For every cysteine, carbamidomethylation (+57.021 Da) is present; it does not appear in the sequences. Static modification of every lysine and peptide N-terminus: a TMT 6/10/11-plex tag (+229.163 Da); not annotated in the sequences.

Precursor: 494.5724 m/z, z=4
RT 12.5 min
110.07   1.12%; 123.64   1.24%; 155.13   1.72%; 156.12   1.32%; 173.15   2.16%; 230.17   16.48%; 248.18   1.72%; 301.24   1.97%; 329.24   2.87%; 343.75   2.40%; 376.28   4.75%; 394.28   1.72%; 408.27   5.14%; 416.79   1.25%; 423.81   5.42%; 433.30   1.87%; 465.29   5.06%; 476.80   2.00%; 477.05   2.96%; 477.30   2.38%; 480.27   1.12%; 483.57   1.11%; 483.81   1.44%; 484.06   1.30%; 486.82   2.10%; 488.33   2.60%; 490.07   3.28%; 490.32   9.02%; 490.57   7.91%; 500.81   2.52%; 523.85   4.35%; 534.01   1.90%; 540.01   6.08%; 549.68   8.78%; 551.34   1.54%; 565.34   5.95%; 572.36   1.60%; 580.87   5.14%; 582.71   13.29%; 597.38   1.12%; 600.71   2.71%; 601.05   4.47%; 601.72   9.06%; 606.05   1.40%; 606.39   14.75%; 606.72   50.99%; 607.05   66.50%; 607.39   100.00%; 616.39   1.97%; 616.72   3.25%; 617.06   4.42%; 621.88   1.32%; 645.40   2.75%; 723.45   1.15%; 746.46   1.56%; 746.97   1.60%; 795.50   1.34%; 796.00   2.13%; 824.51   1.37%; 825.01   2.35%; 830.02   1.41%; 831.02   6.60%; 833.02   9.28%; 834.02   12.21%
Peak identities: 230.17 -> intact tag, 301.24 -> a1, 329.24 -> b1, 343.75 -> b2(2+), 376.28 -> y1, 408.27 -> b3(2+), 423.81 -> y3(2+), 465.29 -> b4(2+), 488.33 -> y4(2+), 490.07 -> parent-H2O(4+), 490.32 -> parent-NH3(4+), 490.57 -> parent-NH3(4+) M+1, 500.81 -> b5(2+), 523.85 -> y5(2+), 534.01 -> b8(3+), 549.68 -> y8(3+), 565.34 -> b6(2+), 572.36 -> y6-NH3(2+), 580.87 -> y6(2+), 621.88 -> b7(2+), 645.40 -> y7(2+)
Possible identities:
1) VKENAELKK [99%]
Formula: C78[13C]16H163N17[15N]4O23; Monoisotopic mass: 1974.2649 Da; Mass error: -2.2 ppm; Protein match: 60S ribosomal protein l21-like protein (CTHT_0011760, G0S0Z3); Taxon: Chaetomium thermophilum; Order taken from the database: none

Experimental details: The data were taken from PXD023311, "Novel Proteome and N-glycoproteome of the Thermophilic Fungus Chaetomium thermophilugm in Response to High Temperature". Sample: Thermochaetoides thermophila. Conditions of this sample: strain: CGMCC 3.17990; material: mycelium; medium: CCM medium; time: 3 days growth; temperature: 30, 50 and 55 °C mixed in one TMT set; fraction: 12. Protease used: trypsin. The instrument was Q Exactive Plus, and the fragmentation method was HCD.